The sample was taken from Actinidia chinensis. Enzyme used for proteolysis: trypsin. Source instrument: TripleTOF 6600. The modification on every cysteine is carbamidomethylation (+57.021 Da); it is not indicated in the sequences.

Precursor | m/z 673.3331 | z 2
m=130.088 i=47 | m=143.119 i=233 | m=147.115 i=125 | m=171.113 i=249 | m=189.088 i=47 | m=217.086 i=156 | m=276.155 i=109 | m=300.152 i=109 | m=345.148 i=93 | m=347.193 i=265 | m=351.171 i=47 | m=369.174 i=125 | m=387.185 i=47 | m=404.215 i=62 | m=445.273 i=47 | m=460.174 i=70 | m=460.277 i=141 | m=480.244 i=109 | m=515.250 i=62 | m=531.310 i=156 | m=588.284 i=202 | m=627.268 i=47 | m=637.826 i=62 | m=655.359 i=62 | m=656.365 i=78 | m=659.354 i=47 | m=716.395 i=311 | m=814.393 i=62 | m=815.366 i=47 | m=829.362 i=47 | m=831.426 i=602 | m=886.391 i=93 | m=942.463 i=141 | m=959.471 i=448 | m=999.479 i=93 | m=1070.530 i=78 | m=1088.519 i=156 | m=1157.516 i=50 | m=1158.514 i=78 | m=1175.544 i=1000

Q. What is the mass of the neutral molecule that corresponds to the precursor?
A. 1344.652 Da, which is the difference m/z − 1.00728 multiplied by 2.

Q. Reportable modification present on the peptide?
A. No modifications to list.

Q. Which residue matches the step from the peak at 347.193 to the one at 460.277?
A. The two peaks differ by 113.084; this matches leucine or isoleucine (L/I), residue mass 113.084.

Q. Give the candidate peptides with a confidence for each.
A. AVSEQDGQALAEK
Posterior probability: 99%

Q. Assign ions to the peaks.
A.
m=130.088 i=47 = y1-NH3 | m=143.119 i=233 = a2 | m=147.115 i=125 = y1 | m=171.113 i=249 = b2 | m=189.088 i=47 = unknown | m=217.086 i=156 = unknown | m=276.155 i=109 = y2 | m=300.152 i=109 = unknown | m=345.148 i=93 = unknown | m=347.193 i=265 = y3 | m=351.171 i=47 = unknown | m=369.174 i=125 = b4-H2O | m=387.185 i=47 = b4 | m=404.215 i=62 = unknown | m=445.273 i=47 = unknown | m=460.174 i=70 = unknown | m=460.277 i=141 = y4 | m=480.244 i=109 = y9^2 | m=515.250 i=62 = b5 | m=531.310 i=156 = y5 | m=588.284 i=202 = y11^2 | m=627.268 i=47 = unknown | m=637.826 i=62 = y12^2 | m=655.359 i=62 = unknown | m=656.365 i=78 = unknown | m=659.354 i=47 = unknown | m=716.395 i=311 = y7 | m=814.393 i=62 = y8-NH3 | m=815.366 i=47 = b8 | m=829.362 i=47 = unknown | m=831.426 i=602 = y8 | m=886.391 i=93 = b9 | m=942.463 i=141 = y9-NH3 | m=959.471 i=448 = y9 | m=999.479 i=93 = b10 | m=1070.530 i=78 = b11 | m=1088.519 i=156 = y10 | m=1157.516 i=50 = unknown | m=1158.514 i=78 = y11-NH3 | m=1175.544 i=1000 = y11

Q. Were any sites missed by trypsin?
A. No.

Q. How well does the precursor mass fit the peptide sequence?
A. The theoretical value, m/z 673.3333, yields a relative error of -0.4 ppm.

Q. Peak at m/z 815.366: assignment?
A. The peak at m/z 815.366 is b8: the first 8 residues (AVSEQDGQ), charge 1+.

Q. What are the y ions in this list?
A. y1, y2, y3, y4, y5, y7, y8, y9, y10, y11 and y12.